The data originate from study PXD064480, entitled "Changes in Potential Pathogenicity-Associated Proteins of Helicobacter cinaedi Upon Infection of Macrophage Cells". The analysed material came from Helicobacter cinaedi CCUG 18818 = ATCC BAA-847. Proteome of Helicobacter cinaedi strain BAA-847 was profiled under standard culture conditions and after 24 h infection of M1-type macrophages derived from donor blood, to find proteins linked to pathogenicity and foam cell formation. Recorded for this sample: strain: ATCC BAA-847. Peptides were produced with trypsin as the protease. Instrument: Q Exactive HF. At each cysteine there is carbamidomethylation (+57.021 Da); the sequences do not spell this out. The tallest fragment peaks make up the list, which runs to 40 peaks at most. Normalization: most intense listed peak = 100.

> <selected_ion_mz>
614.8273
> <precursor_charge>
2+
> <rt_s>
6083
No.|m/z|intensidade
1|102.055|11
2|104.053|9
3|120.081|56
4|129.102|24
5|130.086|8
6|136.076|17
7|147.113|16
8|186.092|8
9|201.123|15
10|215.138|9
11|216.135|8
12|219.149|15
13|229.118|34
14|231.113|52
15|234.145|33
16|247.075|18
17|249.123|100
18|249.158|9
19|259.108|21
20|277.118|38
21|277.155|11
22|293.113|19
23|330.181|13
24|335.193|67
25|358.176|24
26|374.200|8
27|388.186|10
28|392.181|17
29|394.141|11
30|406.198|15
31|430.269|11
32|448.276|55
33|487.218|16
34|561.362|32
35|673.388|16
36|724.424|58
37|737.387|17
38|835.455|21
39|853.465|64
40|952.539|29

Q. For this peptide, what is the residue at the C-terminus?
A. K (lysine).

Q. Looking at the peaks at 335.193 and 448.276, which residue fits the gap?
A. A difference of 113.083 is observed; it matches leucine or isoleucine (L/I), residue mass 113.084.

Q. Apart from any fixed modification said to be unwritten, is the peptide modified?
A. No reportable modification.

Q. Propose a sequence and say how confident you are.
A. EFVEYILTSK (0.99)

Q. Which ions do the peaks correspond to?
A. 102.055 -> a1, 120.081 -> imm F, 129.102 -> y1-H2O, 130.086 -> y1-NH3, 136.076 -> imm Y, 147.113 -> y1, 201.123 -> int. VE-CO, 215.138 -> int. LT, 216.135 -> y2-H2O, 229.118 -> int. VE, 234.145 -> y2, 249.123 -> a2, 249.158 -> int. YI-CO, 259.108 -> b2-H2O, 277.118 -> b2, 277.155 -> int. YI, 293.113 -> int. EY, 335.193 -> y3, 358.176 -> b3-H2O, 388.186 -> int. EYI-H2O, 392.181 -> int. VEY, 406.198 -> int. EYI, 430.269 -> y4-H2O, 448.276 -> y4, 487.218 -> b4-H2O, 561.362 -> y5, 724.424 -> y6, 835.455 -> y7-H2O, 853.465 -> y7, 952.539 -> y8

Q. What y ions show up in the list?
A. y1, y2, y3, y4, y5, y6, y7 and y8.

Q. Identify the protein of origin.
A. Molybdate ABC transporter, periplasmic molybdate-binding protein (modA, A0AAI8MMB2), residues 228 to 237.

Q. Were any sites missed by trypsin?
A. Zero missed sites.

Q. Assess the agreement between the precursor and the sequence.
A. Theoretical m/z = 614.8266, thus error = +1.1 ppm.